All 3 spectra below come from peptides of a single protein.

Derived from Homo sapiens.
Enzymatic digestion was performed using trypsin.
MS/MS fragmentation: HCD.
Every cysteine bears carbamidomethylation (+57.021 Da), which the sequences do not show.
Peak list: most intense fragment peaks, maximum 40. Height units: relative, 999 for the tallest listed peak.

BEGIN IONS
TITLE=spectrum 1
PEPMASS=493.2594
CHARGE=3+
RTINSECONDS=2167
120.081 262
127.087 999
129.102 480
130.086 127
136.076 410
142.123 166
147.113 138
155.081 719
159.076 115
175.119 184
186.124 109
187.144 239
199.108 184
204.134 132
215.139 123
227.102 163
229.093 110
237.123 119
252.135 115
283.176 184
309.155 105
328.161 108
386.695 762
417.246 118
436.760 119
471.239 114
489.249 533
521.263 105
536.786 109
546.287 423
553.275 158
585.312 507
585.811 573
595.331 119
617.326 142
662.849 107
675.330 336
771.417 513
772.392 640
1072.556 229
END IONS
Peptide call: GPPGPPGFPGKPGMGK 99%
Peaks accounted for: a2 = 127.09 | b2 = 155.08 | y12^2 isotope = 585.81 | y5 = 489.25 | y8 = 771.42 | y12^2 = 585.31 | y1-H2O = 129.10 | F immonium = 120.08 | y11 = 1072.56 | internal PGK = 283.18 | internal PGPPGF = 553.28 | y1 = 147.11 | y2 = 204.13 | y1-NH3 = 130.09 | b3 = 252.14 | y11^2 = 536.79 | y2-H2O = 186.12 | b4 = 309.16

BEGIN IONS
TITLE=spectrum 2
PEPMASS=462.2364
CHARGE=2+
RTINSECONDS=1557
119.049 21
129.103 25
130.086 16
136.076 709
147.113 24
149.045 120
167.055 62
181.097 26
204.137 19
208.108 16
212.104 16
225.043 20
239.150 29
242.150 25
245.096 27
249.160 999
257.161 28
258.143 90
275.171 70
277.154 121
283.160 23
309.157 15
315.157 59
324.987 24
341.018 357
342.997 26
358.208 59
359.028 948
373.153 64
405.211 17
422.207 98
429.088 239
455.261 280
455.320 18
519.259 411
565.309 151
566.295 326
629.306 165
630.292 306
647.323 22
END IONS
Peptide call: YIQPM[Oxidation]QK 99%
Peaks accounted for: a2 = 249.16 | Y immonium = 136.08 | y4 = 519.26 | y5-NH3 = 630.29 | y4-CH4SO = 455.26 | b2 = 277.15 | y3 = 422.21 | y2-NH3 = 258.14 | y2 = 275.17 | internal QPM[Oxidation] = 373.15 | y3-CH4SO = 358.21 | y2-H2O = 257.16 | internal PM[Oxidation] = 245.10 | y1-H2O = 129.10 | internal IQ = 242.15 | y1 = 147.11 | y5 = 647.32 | b3 = 405.21 | y1-NH3 = 130.09

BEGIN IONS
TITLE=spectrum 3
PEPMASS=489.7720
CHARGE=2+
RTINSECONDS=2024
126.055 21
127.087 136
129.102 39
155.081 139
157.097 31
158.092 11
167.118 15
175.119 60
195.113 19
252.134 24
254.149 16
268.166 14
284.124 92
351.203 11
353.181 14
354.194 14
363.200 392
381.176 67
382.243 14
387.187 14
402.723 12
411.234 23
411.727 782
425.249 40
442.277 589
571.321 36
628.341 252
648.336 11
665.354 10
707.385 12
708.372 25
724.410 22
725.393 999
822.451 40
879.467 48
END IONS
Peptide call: VGPPGQ[Deamidated]PGLR 99%
Peaks accounted for: y7 = 725.39 | y8^2 = 411.73 | y4 = 442.28 | y7^2 = 363.20 | y6 = 628.34 | internal GP = 155.08 | internal GP-CO = 127.09 | internal PGQ[Deamidated] = 284.12 | internal PPGQ[Deamidated] = 381.18 | y1 = 175.12 | y9 = 879.47 | y8 = 822.45 | y4-NH3 = 425.25 | a2 = 129.10 | y5 = 571.32 | b2 = 157.10 | y7-NH3 = 708.37 | internal GPP = 252.13 | internal PP = 195.11 | b3 = 254.15 | internal PP-CO = 167.12 | internal PGL = 268.17 | y1-NH3 = 158.09 | b4 = 351.20

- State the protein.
  Collagen alpha-2(VIII) chain (COL8A2, P25067).

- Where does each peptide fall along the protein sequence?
  YIQPMQK (43-49), GPPGPPGFPGKPGMGK (89-104), VGPPGQPGLR (134-143).

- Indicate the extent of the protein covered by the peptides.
  covered=33; length=703 residues; coverage=5%